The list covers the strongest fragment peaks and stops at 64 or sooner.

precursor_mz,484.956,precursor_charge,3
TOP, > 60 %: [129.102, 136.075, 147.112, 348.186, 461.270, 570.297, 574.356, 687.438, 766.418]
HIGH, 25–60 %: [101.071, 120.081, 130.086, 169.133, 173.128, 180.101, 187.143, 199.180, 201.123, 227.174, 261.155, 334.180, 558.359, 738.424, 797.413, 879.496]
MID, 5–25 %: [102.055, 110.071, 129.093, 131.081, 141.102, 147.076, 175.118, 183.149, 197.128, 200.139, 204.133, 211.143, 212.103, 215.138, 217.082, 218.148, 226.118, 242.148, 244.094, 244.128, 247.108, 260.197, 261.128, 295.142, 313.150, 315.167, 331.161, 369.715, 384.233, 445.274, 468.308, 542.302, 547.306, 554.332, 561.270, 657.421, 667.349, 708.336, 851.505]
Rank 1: NIRGEPVLLISNK
Confidence: very high, 99%
Elemental formula: C64H113N19O19 | Theoretical neutral mass: 1451.8460 Da | Bond coverage: 9 of 12 | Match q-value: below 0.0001 | Measured neutral mass: 1451.846 Da | Residues the ladder does not order: N1-R3, G4-E5
What each peak is: b7 (766.418), y1-H2O (129.102), b5 (570.297), y3 (348.186), y4 (461.270), y5 (574.356), y1 (147.112), y6 (687.438), internal LL-CO (199.180), a7 (738.424), internal PV-CO (169.133), b6^2+ (334.180), b8 (879.496), internal LL (227.174), internal IS-CO (173.128), y1-NH3 (130.086), y2 (261.155), internal IS (201.123), b6 (667.349), internal PV (197.128), a2 (200.139), immonium E (102.055), a8 (851.505), a5 (542.302), y3-NH3 (331.161), b3 (384.233), y2-NH3 (244.128), internal ISN (315.167), y2^2+ (131.081)

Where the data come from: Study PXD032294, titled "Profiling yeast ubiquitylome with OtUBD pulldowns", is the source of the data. Derived from Saccharomyces cerevisiae. Experimental condition: material: whole cell lysate, affinity pulldown eluate; medium: YPD; time: mid-exponential phase. Protease for the digest: trypsin. Tandem mass spectra were obtained on Q Exactive.